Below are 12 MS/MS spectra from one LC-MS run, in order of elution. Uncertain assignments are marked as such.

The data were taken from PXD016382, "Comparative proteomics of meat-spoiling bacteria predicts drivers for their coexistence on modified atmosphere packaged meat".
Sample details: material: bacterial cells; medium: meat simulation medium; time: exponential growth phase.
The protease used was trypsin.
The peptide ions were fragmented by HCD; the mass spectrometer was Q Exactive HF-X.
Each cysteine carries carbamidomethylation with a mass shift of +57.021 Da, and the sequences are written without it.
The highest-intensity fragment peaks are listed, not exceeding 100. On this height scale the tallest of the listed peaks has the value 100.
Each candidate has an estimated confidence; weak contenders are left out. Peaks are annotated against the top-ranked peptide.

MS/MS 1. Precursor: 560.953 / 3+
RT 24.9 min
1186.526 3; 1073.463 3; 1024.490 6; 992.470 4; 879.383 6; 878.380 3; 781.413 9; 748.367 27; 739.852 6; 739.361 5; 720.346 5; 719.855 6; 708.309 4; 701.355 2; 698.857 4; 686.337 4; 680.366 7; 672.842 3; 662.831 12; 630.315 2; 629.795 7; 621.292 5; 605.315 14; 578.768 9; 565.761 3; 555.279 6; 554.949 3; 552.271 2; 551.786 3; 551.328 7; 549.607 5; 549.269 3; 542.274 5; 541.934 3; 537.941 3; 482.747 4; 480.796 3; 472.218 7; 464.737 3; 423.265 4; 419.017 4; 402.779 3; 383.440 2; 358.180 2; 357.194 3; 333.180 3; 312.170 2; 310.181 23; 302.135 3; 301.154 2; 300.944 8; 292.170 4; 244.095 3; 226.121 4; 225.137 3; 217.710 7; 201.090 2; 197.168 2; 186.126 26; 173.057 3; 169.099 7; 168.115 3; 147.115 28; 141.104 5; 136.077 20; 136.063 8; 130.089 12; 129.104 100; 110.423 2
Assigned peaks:
129.10 → y1-H2O
130.09 → y1-NH3
136.08 → imm Y
147.12 → y1
168.12 → b2-H2O
169.10 → b2-NH3
173.06 → int. N(deam)G
186.13 → b2
225.14 → b3-H2O
226.12 → b3-NH3
244.10 → int. DQ
292.17 → y2-H2O
301.15 → int. N(deam)GK
310.18 → y2
357.19 → b4
423.27 → y3
472.22 → b5
551.33 → y5
554.95 → prec-H2O^3
555.28 → prec-NH3^3
565.76 → b11^2
605.32 → y11^2
621.29 → b13-NH3^2
629.80 → b13^2
662.83 → y12^2
680.37 → y6
686.34 → b14^2
719.86 → y13^2
739.36 → y14-H2O^2
739.85 → y14-NH3^2
748.37 → y14^2
781.41 → y7
1024.49 → y9
First choice: GKGNN(deam)GKDQTEGAIYK [99%]

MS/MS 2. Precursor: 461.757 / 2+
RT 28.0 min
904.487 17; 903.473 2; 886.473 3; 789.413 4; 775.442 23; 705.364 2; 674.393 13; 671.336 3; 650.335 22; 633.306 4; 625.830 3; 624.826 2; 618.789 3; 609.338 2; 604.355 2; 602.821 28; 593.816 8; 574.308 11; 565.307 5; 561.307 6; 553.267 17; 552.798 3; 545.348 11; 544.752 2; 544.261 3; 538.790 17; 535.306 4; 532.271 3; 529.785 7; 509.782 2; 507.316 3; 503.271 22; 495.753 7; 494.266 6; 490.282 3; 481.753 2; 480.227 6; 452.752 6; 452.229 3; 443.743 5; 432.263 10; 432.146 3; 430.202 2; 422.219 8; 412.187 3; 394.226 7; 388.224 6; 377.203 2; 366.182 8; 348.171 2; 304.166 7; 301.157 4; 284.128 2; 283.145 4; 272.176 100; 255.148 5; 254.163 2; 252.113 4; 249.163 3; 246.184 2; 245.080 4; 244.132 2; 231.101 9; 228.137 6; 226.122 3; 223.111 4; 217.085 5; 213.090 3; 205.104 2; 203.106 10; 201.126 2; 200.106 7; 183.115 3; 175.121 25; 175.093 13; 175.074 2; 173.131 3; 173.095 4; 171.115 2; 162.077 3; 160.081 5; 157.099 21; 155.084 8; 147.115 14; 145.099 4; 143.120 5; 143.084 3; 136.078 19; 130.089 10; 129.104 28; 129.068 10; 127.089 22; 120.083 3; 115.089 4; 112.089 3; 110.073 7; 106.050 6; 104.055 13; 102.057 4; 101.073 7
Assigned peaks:
110.07 → imm H
112.09 → imm R-NH3
143.12 → a2
171.12 → b2
175.12 → y1
254.16 → y2-H2O
255.15 → y2-NH3
272.18 → y2
366.18 → int. HID
394.23 → a4
422.22 → b4
480.23 → int. NHID
535.31 → b5
633.31 → b6-NH3
650.34 → b6
First choice: GLNHIDPR via the M+1 peak [95%]

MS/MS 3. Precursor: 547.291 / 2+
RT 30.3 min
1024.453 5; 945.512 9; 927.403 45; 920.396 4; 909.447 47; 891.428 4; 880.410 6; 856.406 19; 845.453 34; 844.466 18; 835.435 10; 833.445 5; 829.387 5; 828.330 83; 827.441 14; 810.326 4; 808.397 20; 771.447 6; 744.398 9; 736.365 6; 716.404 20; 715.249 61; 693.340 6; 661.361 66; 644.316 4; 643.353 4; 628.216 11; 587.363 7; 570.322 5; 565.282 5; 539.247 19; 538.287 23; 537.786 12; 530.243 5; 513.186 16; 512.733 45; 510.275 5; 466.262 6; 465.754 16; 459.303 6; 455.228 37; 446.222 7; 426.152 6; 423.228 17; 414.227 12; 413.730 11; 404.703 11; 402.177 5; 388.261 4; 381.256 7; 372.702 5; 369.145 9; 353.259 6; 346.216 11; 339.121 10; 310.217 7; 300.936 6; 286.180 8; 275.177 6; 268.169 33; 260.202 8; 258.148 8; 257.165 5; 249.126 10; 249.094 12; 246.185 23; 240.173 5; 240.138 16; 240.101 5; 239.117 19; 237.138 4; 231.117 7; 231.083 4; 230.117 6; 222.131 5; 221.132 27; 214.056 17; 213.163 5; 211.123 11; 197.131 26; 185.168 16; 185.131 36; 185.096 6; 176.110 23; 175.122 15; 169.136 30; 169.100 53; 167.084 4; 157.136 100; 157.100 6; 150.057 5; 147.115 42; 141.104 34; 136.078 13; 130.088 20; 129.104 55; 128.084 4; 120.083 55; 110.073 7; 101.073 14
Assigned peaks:
101.07 → imm Q
129.10 → y1-H2O
130.09 → y1-NH3
147.12 → y1
157.14 → a2
185.13 → b2
260.20 → y2
268.17 → b3-H2O
286.18 → b3
372.70 → y7-CH4SO^2
388.26 → y3
404.70 → y7^2
423.23 → y8-CH4SO^2
446.22 → y8-H2O^2
455.23 → y8^2
538.29 → prec-H2O^2
643.35 → y6-H2O
661.36 → y6
744.40 → y7-CH4SO
808.40 → y7
845.45 → y8-CH4SO
909.45 → y8
First choice: AITM(ox)N(deam)GTQLK [95%]

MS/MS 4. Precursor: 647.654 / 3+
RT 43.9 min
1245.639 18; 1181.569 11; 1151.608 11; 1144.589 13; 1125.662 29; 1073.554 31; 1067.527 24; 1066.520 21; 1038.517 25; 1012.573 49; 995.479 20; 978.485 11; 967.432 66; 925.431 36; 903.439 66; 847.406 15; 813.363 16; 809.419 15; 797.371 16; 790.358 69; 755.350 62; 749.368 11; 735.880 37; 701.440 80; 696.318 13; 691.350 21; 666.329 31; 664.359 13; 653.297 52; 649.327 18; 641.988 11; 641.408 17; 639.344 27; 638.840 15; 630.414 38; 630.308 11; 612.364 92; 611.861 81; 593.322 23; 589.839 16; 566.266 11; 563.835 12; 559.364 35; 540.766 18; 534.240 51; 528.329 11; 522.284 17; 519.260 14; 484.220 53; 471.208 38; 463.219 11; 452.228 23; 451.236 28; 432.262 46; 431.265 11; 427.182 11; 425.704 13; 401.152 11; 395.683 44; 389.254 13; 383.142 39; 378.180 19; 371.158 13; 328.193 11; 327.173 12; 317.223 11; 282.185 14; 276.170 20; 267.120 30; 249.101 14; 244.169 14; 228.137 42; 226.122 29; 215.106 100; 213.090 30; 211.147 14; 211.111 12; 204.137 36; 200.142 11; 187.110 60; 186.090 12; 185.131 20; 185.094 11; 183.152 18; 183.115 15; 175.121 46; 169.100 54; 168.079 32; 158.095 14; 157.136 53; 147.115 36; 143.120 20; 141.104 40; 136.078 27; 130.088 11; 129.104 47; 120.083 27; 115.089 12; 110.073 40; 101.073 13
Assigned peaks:
101.07 → a1
110.07 → imm H
120.08 → imm F
158.10 → a2
168.08 → b2-H2O
175.12 → y1
186.09 → b2
226.12 → y3^2
327.17 → int. PQT
383.14 → b4-NH3
395.68 → y6^2
451.24 → y3
452.23 → y7^2
471.21 → b5
566.27 → y4
653.30 → y5
696.32 → b7
735.88 → y13^2
790.36 → y6
797.37 → b8
903.44 → y7
925.43 → b10
1038.52 → b11
1073.55 → y9
1144.59 → y10
1151.61 → b12
1245.64 → y11
First choice: QGMT(-h2o)APQTAGIIHSDFER [85%]

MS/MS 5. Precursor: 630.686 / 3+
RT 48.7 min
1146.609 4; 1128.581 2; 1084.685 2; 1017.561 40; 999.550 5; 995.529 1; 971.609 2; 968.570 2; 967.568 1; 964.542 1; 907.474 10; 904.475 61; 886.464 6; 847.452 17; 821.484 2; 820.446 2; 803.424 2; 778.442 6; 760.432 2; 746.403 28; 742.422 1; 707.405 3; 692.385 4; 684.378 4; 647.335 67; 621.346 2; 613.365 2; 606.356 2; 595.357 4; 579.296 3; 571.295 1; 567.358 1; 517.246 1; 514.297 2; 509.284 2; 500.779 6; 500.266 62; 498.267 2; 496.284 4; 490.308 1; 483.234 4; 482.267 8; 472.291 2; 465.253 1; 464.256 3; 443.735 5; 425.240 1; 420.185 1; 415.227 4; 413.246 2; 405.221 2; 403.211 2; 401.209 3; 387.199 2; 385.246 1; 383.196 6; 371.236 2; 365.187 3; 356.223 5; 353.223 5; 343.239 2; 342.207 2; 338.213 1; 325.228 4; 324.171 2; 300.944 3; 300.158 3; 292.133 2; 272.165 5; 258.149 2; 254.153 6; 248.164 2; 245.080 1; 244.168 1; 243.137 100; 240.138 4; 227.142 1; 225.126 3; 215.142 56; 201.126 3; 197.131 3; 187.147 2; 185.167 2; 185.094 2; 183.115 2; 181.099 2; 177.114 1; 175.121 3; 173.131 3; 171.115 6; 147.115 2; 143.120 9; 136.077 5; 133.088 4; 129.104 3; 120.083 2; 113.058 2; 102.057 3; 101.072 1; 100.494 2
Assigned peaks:
102.06 → imm E
120.08 → imm F
143.12 → int. IG-CO
171.12 → int. IG
173.13 → int. SI-CO
175.12 → y1
183.12 → int. SI-H2O
201.13 → int. SI
215.14 → int. IE-CO
225.13 → int. IE-H2O
240.14 → int. GTV-H2O
243.14 → int. IE
254.15 → int. IGT-H2O
258.15 → int. GTV
272.17 → int. IGT
300.16 → int. EIG
324.17 → y5^2
338.21 → int. IEI-H2O
353.22 → int. KIE-H2O
356.22 → int. IEI
371.24 → int. KIE
401.21 → int. AESI
403.21 → y3
405.22 → int. GTVF
413.25 → int. IEIG
415.23 → y7-H2O^2
443.74 → y8-H2O^2
483.23 → y4-NH3
500.27 → y4
509.28 → y9^2
621.35 → y11-H2O^2
647.34 → y5
742.42 → y13-NH3^2
746.40 → y6
847.45 → y7
886.46 → y8-H2O
904.48 → y8
999.55 → y9-H2O
1017.56 → y9
1146.61 → y10
First choice: TAESIKIEIGTVFPNNR via the M+1 peak [99%]

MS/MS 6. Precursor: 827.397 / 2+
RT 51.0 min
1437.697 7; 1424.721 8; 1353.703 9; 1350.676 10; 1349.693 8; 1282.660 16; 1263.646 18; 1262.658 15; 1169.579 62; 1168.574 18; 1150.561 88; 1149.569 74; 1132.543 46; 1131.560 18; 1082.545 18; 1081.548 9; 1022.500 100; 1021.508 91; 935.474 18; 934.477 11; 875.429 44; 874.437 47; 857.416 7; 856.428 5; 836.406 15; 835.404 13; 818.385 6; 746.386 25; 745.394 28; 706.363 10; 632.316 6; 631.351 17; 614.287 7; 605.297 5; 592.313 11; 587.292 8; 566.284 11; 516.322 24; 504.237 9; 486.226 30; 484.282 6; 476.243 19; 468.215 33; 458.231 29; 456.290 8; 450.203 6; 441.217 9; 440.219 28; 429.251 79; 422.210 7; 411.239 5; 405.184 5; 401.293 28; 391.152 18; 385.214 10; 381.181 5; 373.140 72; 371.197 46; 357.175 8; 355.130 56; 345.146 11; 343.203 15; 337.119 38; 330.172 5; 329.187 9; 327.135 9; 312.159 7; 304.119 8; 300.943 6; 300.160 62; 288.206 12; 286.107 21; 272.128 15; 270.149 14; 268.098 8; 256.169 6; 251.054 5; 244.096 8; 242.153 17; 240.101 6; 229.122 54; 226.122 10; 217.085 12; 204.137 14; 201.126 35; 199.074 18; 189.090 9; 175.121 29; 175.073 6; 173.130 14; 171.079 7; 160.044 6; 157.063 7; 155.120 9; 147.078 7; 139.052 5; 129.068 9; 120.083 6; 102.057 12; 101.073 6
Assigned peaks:
101.07 → imm Q
102.06 → a1
120.08 → imm F
175.12 → y1
189.09 → a2
199.07 → b2-H2O
217.09 → b2
286.11 → b3-H2O
288.21 → y2
304.12 → b3
329.19 → int. SIQ
373.14 → b4-H2O
391.15 → b4
401.29 → y3
405.18 → int. QFE
476.24 → a5
486.23 → b5-H2O
504.24 → b5
516.32 → y4
566.28 → y9-H2O^2
614.29 → b6-H2O
631.35 → y5
745.39 → y6
818.39 → prec-NH3^2
856.43 → y7-H2O
857.42 → y7-NH3
874.44 → y7
1021.51 → y8
1131.56 → y9-H2O
1132.54 → y9-NH3
1149.57 → y9
1262.66 → y10
1349.69 → y11
First choice: ESSSIQFENDDLLR via the M+1 peak [80%]; else ESSSIQFEN(deam)DDLLR [5%]

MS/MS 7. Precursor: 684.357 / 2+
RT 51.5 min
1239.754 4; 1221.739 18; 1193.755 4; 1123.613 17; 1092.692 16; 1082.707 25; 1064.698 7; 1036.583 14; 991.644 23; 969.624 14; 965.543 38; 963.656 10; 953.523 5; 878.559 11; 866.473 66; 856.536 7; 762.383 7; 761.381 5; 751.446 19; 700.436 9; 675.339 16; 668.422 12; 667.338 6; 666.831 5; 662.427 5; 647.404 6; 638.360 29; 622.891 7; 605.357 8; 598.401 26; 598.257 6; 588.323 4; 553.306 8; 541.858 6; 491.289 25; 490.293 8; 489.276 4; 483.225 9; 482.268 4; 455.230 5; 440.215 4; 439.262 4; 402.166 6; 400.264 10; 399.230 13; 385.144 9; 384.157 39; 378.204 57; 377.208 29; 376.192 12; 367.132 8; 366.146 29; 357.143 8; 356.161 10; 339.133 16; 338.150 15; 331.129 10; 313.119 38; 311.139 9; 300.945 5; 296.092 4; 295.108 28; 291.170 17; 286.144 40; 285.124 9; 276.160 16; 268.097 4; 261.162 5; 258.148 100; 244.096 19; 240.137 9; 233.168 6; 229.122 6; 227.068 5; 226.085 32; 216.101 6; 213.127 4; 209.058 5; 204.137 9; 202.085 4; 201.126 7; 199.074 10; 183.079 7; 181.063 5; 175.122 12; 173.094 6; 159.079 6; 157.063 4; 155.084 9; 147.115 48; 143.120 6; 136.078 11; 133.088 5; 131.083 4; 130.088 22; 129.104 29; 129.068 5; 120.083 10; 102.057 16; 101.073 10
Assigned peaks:
102.06 → a1
120.08 → imm F
129.10 → y1-H2O
130.09 → y1-NH3
131.08 → int. SA-CO
147.12 → y1
159.08 → int. SA
201.13 → int. IS
202.09 → int. NS
204.14 → y2
216.10 → a2
226.09 → b2-H2O
227.07 → b2-NH3
229.12 → int. DL
233.17 → int. LF-CO
240.14 → int. SAV-H2O
244.10 → b2
258.15 → int. SAV
261.16 → int. LF
286.14 → int. AVD
291.17 → y3
313.12 → b3-H2O
331.13 → b3
376.19 → int. DLF
378.20 → y4
384.16 → b4-H2O
385.14 → b4-NH3
399.23 → int. AVDL
402.17 → b4
483.23 → b5-H2O
489.28 → int. DLFI
491.29 → y5
553.31 → y11-H2O^2
598.26 → b6-H2O
638.36 → y6
675.34 → prec-NH3^2
751.45 → y7
866.47 → y8
965.54 → y9
1036.58 → y10
1123.61 → y11
First choice: ENSAVDLFISSGK via the M+1 peak [99%]

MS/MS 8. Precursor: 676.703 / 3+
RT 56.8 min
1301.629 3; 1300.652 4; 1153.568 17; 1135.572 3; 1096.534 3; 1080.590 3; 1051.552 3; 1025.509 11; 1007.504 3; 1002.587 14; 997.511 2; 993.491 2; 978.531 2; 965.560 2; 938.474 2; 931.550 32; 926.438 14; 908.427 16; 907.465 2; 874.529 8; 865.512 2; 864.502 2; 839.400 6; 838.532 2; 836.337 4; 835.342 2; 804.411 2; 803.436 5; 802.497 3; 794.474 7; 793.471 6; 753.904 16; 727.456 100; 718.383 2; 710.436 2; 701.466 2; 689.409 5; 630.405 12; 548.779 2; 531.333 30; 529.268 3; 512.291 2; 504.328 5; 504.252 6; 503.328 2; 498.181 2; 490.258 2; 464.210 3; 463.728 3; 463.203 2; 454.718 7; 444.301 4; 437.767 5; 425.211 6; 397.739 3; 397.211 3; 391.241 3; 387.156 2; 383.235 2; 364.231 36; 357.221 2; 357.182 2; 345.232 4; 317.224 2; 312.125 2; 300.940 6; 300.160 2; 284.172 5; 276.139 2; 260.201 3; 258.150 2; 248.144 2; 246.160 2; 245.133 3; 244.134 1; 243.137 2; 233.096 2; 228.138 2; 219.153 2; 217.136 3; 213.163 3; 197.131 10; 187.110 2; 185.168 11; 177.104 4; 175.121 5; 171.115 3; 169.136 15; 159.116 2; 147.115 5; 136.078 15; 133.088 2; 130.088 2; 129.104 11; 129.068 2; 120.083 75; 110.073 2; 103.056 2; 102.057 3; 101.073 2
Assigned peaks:
101.07 → int. AG-CO
120.08 → imm F
129.07 → int. AG
136.08 → imm Y
159.12 → int. SV-CO
169.14 → int. PV-CO
171.12 → int. VA
175.12 → y1
187.11 → int. SV
197.13 → int. PV
217.14 → int. FP-CO
228.14 → int. VAG
245.13 → int. FP
246.16 → y2
258.15 → int. SVA
276.14 → int. AGF
345.23 → y3
357.22 → b3
364.23 → y7^2
383.24 → int. PVSV
397.21 → b4-NH3
437.77 → y8^2
444.30 → y4
454.72 → b8-H2O^2
504.25 → b9-H2O^2
529.27 → b5
531.33 → y5
548.78 → b10^2
630.41 → y6
710.44 → y7-NH3
727.46 → y7
839.40 → b7
874.53 → y8
908.43 → b8-H2O
926.44 → b8
931.55 → y9
997.51 → a9
1002.59 → y10
1007.50 → b9-H2O
1025.51 → b9
1153.57 → b11
First choice: KIDGDFYSVAGFPVSVVAR via the M+1 peak [99%]

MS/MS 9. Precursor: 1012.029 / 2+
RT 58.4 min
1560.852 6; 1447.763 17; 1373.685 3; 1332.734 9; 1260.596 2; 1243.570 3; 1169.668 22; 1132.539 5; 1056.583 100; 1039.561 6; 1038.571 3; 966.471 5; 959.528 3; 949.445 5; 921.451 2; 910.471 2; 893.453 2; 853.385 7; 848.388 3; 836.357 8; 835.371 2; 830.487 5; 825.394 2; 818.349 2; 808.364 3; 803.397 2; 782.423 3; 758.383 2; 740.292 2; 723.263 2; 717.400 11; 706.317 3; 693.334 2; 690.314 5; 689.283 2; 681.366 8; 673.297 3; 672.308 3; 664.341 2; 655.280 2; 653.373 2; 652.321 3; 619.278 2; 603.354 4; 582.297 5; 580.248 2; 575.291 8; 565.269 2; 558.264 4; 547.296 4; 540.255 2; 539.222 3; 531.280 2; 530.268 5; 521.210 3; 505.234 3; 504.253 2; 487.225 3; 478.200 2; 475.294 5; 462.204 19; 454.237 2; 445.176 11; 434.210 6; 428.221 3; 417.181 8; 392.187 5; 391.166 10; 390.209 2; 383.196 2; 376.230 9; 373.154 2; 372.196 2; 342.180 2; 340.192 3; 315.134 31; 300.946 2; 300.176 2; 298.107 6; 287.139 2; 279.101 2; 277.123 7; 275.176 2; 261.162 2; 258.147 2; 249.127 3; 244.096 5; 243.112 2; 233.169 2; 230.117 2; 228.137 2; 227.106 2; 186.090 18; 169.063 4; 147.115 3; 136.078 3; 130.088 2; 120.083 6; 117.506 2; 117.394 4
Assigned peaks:
120.08 → imm F
130.09 → y1-NH3
136.08 → imm Y
147.12 → y1
169.06 → b2-NH3
186.09 → b2
227.11 → int. PE
228.14 → int. IN
230.12 → int. TQ
233.17 → int. FI-CO
243.11 → int. NQ
244.10 → int. NE
249.13 → int. EF-CO
258.15 → y2-NH3
261.16 → int. FI
275.18 → y2
277.12 → int. EF
279.10 → int. DY
287.14 → a3
298.11 → b3-NH3
315.13 → b3
340.19 → int. LPE
342.18 → int. NQV
372.20 → int. EFI-H2O
373.15 → int. NEF-H2O
390.21 → int. EFI
391.17 → int. NEF
392.19 → int. IDY
434.21 → a4
445.18 → b4-NH3
454.24 → int. PEIN
462.20 → b4
475.29 → y4
504.25 → int. NEFI
505.23 → int. EFID
547.30 → a5
558.26 → b5-NH3
575.29 → b5
582.30 → int. PEINQ
603.35 → y5
672.31 → b6-H2O
673.30 → b6-NH3
681.37 → int. PEINQV
690.31 → b6
717.40 → y6
825.39 → a7
830.49 → y7
835.37 → b7-H2O
836.36 → b7-NH3
853.39 → b7
910.47 → y15-NH3^2
949.45 → b8-NH3
959.53 → y8
966.47 → b8
1038.57 → y9-H2O
1039.56 → y9-NH3
1056.58 → y9
1169.67 → y10
1332.73 → y11
1447.76 → y12
1560.85 → y13
First choice: ANEFIDYLPEINQVTQK via the M+1 peak [99%]

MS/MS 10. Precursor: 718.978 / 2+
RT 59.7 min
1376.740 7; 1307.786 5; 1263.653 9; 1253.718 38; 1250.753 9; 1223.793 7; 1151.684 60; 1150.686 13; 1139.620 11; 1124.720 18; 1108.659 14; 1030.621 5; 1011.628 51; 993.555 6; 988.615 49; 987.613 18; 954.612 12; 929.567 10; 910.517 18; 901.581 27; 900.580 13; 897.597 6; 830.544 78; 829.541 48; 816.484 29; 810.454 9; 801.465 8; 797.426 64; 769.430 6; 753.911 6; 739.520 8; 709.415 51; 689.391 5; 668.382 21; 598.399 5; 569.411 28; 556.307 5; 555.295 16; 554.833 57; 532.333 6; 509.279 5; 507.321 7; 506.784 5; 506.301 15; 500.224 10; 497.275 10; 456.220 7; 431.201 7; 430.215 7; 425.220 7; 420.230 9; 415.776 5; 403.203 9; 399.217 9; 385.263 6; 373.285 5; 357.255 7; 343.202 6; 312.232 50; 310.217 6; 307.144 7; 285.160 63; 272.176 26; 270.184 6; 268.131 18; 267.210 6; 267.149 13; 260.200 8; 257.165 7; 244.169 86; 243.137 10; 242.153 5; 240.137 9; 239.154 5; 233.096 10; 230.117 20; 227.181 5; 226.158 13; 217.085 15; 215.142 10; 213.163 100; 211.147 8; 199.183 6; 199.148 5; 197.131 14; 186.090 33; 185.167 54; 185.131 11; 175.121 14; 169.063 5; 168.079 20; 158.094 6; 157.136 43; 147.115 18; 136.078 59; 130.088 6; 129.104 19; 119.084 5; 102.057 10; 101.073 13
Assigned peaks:
129.10 → y1-H2O
130.09 → y1-NH3
147.12 → y1
185.17 → a2
213.16 → b2
260.20 → y2
312.23 → b3
373.29 → y3
569.41 → y5
739.52 → y7
897.60 → y9
954.61 → y10
1011.63 → y11
1124.72 → y12
1223.79 → y13
First choice: IVVLGGGTGLPVILK via the M+1 peak [99%]

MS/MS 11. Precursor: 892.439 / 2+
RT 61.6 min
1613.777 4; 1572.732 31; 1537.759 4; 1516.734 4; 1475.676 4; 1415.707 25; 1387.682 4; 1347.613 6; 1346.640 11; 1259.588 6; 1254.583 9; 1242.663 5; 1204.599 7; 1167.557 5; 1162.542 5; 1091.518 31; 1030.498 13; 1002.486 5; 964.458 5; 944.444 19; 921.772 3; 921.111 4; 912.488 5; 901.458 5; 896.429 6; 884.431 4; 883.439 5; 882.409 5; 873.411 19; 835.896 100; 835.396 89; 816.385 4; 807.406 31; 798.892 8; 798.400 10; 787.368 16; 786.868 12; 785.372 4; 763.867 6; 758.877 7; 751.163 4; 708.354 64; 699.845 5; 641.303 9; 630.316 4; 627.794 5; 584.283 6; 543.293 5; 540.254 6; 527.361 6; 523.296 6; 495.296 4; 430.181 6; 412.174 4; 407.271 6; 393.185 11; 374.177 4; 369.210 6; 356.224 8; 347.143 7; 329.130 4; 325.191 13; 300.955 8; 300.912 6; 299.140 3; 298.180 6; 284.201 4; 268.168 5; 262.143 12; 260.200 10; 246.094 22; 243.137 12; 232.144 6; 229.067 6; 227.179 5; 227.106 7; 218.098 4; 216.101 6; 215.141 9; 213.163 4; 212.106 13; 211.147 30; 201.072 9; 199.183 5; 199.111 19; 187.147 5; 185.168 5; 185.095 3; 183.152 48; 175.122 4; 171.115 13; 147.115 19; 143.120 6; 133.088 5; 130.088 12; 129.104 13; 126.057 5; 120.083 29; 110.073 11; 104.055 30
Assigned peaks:
104.06 → imm M
120.08 → imm F
129.10 → y1-H2O
130.09 → y1-NH3
147.12 → y1
183.15 → a2
211.15 → b2
262.14 → y2
374.18 → int. EML
393.19 → y3
540.25 → y4
641.30 → y5
786.87 → y13^2
787.37 → y13^2 iso1
835.40 → y14^2
835.90 → y14^2 iso1
882.41 → b8
883.44 → y7-H2O
884.43 → y7-NH3
901.46 → y7
1346.64 → y11
1475.68 → y12
1572.73 → y13
First choice: LPPEGQEMLFTFMDK via the M+1 peak [98%]

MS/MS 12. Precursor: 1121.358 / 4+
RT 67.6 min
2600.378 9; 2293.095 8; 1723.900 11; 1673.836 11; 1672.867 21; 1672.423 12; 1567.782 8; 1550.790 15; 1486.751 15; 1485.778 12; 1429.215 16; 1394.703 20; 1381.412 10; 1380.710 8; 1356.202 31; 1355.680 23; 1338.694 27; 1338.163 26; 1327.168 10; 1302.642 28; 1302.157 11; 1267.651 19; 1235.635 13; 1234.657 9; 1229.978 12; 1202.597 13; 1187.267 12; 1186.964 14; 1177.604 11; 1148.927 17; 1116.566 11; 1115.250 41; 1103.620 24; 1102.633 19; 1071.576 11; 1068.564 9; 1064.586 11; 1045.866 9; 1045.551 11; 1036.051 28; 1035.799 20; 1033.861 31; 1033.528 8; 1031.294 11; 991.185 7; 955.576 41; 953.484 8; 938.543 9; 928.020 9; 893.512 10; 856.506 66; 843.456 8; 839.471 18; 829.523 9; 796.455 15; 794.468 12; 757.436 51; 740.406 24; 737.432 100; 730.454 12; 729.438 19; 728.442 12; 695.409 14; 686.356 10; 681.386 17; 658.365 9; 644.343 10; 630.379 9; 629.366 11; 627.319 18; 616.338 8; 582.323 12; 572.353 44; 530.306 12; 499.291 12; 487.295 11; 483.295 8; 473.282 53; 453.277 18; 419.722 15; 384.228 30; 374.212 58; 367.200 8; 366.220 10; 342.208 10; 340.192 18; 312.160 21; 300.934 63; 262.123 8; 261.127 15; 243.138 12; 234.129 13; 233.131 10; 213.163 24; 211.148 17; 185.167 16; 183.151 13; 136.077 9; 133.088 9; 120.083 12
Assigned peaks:
120.08 → imm F
136.08 → imm Y
185.17 → a2
213.16 → b2
342.21 → b3
384.23 → y4-H2O
499.29 → y5
681.39 → b6
794.47 → b7
843.46 → y8
1071.58 → y10
1115.25 → y30^3
1116.57 → prec-NH3^4
1148.93 → y31^3
1177.60 → y21^2
1327.17 → y24^2
1355.68 → y25^2
1429.22 → y26^2
1485.78 → y27^2
First choice: IVEPLEIELTPLYLFGGEIVTERPEQSEQVEVESKPASPK via the M+2 peak [90%]